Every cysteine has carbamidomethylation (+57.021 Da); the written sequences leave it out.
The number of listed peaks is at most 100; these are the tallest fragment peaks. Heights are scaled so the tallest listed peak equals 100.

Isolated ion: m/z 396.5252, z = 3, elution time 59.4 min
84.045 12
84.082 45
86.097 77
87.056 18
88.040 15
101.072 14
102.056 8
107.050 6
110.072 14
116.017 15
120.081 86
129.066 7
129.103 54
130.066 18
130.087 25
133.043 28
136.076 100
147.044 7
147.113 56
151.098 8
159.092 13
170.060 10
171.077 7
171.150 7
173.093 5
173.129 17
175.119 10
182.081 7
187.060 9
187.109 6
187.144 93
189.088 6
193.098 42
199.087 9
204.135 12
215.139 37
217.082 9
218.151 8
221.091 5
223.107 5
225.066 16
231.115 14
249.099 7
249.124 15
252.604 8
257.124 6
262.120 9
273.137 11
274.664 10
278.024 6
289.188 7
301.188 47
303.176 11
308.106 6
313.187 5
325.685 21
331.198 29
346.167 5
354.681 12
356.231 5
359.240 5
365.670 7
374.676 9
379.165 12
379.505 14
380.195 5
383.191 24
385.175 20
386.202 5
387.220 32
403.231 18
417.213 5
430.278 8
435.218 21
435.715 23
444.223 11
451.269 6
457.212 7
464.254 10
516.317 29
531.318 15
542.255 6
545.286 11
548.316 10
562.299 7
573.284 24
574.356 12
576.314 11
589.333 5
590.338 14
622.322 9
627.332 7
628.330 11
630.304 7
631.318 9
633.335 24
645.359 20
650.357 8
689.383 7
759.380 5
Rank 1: NWQHSAYPGK (confidence 0.99)
Modifications: none | Share of listed intensity explained: 31% | Bond coverage: 7 of 9 | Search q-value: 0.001 | Source protein: Sister chromatid cohesion protein PDS5 (PDS5, Q04264) | Position in protein: 1130-1139 | Species: Saccharomyces cerevisiae | Measured neutral mass: 1186.554 Da | Order not fixed by the main ion series: N1-W2, S5-A6
Labelled peaks: {"y_1 +K": 147.113, "y_2 +G": 204.135, "y_3 +P": 301.188, "y_3++": 151.098, "y_4 +Y": 464.254, "y_6 +SA": 622.322, "y_7 +H": 759.380, "y_7++": 380.195, "y_8++ +Q": 444.223, "y_1-H2O": 129.103, "y_1-NH3": 130.087, "y_2-NH3": 187.109, "y_8-H2O++": 435.218, "y_8-NH3++": 435.715, "a_1": 87.056, "a_2": 273.137, "immonium Q-NH3": 84.045, "immonium K-NH3": 84.082, "immonium Q": 101.072, "immonium H": 110.072, "immonium Y": 136.076, "immonium W": 159.092}

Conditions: Organism(s): Saccharomyces cerevisiae. Sample details: treatment: anti-FLAG pull-down (bait Xrn1-FLAG); extract: SDS-PAGE in-gel tryptic digest. Proteins were cut into peptides with trypsin. Instrument: Q Exactive, HCD.